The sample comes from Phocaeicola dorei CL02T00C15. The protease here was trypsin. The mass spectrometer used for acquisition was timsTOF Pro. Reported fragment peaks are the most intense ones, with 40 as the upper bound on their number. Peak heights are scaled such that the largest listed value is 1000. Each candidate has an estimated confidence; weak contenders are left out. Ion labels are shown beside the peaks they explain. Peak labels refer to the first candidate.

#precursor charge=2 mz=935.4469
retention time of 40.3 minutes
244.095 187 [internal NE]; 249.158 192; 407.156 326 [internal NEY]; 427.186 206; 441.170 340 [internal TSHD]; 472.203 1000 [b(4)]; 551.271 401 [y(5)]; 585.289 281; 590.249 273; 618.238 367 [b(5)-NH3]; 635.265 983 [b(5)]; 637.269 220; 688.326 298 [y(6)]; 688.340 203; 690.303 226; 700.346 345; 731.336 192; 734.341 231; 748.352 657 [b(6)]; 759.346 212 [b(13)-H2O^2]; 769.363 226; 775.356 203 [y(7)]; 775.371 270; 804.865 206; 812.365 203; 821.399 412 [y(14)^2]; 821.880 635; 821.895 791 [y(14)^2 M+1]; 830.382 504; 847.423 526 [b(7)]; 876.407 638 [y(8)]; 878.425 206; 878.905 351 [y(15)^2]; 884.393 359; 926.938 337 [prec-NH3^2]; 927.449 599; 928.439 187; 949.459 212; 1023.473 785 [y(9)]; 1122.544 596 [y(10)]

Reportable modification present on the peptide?
No, there is none to report.

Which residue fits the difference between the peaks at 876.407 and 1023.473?
It works out to 147.066, which fits phenylalanine (F) (residue mass 147.068).

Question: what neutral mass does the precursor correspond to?
Subtract 1.00728 from the m/z and multiply the result by 2: 1868.879 Da.

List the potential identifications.
LDNEYLVFTSHDTSTK
Reliability: very high, 99%

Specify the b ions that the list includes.
b4, b5, b6 and b7.

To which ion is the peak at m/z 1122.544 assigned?
At m/z 1122.544 the ion is y(10), which denotes the last 10 residues (VFTSHDTSTK), charge 1+.

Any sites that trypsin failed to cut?
It has none.

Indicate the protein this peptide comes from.
DUF4136 domain-containing protein (FSA04_12940, A0A5C6L666), residues 26 to 41 (other genes whose proteins hold it: 3).